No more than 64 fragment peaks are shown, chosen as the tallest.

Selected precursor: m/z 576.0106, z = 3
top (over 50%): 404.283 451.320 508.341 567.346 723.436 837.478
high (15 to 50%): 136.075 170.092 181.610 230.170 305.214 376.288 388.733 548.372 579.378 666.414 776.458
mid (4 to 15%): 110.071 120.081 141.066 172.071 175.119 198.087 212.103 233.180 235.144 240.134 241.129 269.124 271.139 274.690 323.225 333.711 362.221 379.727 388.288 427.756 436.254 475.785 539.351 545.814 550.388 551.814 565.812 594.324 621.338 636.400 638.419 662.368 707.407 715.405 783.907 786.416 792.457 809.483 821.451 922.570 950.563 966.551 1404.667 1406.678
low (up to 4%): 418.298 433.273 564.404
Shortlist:
1) (+304.21)-VQPFNVTQGK(+304.21) (prob. 95%)
Calculated mass: 1725.0070 Da; Mass error: +1.7 ppm; Cleavages seen: 5 of 9; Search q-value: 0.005; Observed mass: 1725.010 Da; Order not shown by the fragments: Q2-F4, N5-T7
Fragment ions: imm(F) 120.08, intact tag 305.21, a1 376.29, b1 404.28, y1 451.32, y6^2+ 475.79, y2 508.34, y3 636.40, b4 776.46, y6 950.56

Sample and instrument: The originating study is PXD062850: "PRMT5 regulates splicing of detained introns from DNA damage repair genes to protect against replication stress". Sample source (organism): Homo sapiens. The sample: material: Merkel cell carcinoma cells. The proteins were cleaved with trypsin. Setup: Orbitrap Eclipse, HCD.